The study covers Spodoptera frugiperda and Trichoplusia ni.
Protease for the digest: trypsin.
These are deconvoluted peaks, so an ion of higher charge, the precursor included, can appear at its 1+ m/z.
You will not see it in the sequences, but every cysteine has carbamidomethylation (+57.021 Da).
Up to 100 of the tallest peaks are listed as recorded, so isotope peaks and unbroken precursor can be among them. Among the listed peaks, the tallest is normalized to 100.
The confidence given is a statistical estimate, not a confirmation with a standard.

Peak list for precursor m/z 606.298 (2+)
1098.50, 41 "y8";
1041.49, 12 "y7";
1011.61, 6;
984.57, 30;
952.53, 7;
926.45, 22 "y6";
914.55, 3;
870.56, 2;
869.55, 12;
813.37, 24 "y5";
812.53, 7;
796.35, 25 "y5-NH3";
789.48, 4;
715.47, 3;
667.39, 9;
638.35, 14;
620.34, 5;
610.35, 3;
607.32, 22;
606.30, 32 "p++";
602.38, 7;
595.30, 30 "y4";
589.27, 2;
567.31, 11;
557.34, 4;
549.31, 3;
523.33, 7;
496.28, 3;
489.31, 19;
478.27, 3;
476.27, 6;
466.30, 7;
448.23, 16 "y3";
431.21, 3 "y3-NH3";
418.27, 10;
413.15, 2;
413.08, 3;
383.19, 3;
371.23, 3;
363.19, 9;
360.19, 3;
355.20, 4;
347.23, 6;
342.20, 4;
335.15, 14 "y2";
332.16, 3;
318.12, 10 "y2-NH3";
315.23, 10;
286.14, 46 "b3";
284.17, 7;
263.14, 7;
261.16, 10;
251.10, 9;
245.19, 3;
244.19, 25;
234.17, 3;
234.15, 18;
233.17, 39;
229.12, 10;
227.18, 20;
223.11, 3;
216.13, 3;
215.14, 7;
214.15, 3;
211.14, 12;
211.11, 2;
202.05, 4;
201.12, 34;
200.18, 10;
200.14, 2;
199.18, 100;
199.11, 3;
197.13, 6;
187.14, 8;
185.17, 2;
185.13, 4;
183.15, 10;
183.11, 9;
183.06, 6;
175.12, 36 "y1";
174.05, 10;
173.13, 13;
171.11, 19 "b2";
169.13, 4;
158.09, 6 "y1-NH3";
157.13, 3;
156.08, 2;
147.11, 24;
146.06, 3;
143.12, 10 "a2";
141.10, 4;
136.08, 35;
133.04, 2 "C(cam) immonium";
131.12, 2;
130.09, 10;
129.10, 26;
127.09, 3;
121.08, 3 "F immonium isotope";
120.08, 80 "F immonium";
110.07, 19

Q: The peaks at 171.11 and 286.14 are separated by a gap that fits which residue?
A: The peaks are 115.03 apart, matching aspartate (D) with residue mass 115.03.

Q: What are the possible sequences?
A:
- LGDLW(+31.99)FLCR, good, 90%